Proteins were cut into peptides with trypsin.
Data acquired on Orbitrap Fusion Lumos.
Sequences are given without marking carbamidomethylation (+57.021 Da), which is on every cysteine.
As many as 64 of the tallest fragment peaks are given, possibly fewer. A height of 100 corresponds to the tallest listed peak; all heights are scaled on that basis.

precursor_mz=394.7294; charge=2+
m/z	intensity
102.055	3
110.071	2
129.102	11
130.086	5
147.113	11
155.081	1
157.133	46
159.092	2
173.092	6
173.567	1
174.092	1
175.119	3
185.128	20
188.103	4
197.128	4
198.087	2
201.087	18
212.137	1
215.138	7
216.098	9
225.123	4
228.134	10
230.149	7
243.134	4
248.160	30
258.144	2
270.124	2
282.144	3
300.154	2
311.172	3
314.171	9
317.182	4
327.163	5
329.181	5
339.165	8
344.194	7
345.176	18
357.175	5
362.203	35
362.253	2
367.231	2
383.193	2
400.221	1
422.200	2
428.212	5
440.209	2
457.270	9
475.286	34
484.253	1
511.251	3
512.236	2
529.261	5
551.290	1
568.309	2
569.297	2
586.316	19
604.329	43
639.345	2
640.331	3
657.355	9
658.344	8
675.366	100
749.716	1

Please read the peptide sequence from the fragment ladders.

The precursor at m/z 394.7294 with charge 2+ has a neutral mass of 787.444 Da.

Reading from the C-terminal end, the y series starts at water plus a proton (19.018):
y1 147.113: +128.095 = K
y2 248.160: +101.047 = T
y3 362.203: +114.043 = N
y4 475.286: +113.083 = L/I
y5 604.329: +129.043 = E
y6 675.366: +71.037 = A
What is left from the last y ion to MH+: 113.09 = L/I

Here is the b series, read from the N-terminus and starting from a proton (1.007):
b2 185.128: +184.121 = maybe A + L/I; order not shown
b3 314.171: +129.043 = E

The matched peptide reads IAELNTK and has a calculated mass of 787.444 Da. The mass differences alone cannot distinguish L from I.

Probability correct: 0.99
Fragment assignments: {"675.366": "y6", "157.133": "a2", "604.329": "y5", "362.203": "y3", "475.286": "y4", "248.160": "y2", "185.128": "b2", "586.316": "y5-H2O", "201.087": "AE internal", "345.176": "y3-NH3", "129.102": "y1-H2O", "147.113": "y1", "228.134": "LN internal", "216.098": "NT internal", "657.355": "y6-H2O", "314.171": "b3", "339.165": "ELN-H2O internal", "658.344": "y6-NH3", "344.194": "y3-H2O", "230.149": "y2-H2O", "215.138": "EL-CO internal", "173.092": "AE-CO internal", "329.181": "y6-H2O^2", "357.175": "ELN internal", "428.212": "AELN internal", "130.086": "y1-NH3", "225.123": "EL-H2O internal", "243.134": "EL internal", "188.103": "NT-CO internal", "102.055": "imm. E", "198.087": "NT-H2O internal"}